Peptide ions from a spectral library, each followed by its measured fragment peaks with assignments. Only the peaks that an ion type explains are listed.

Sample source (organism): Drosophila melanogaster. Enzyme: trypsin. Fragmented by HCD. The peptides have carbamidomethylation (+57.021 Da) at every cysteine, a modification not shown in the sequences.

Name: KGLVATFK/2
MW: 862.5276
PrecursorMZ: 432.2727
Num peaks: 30
101.11 3 a1
120.08 100 imm F
129.10 50 y1-H2O
130.09 17 y1-NH3
147.11 30 y1
169.10 4 b2-NH3
186.12 1 b2
270.18 3 GLV internal
272.16 5 VAT internal
276.17 2 y2-H2O
282.18 3 b3-NH3
294.18 8 y2
341.22 2 GLVA internal
381.25 2 b4-NH3
385.25 2 LVAT internal
395.23 6 y3
398.28 2 b4
423.27 4 p-H2O++
423.76 10 p-NH3++
448.26 2 y4-H2O
452.29 1 b5-NH3
466.27 8 y4
469.32 3 b5
552.35 3 b6-H2O
565.34 8 y5
570.36 4 b6
678.42 5 y6
699.43 2 b7-H2O
717.43 5 b7
735.44 33 y7
Confidence: very strong

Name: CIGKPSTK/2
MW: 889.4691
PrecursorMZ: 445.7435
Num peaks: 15
129.10 100 y1-H2O
130.09 9 y1-NH3
133.04 11 a1
147.11 10 y1
246.13 71 a2
274.12 6 b2
286.14 3 PST internal
335.19 3 y3
365.73 2 y7++
414.24 5 y4-H2O
432.25 30 y4
560.34 3 y5
599.36 4 y6-H2O
617.36 48 y6
730.45 3 y7
Confidence: very strong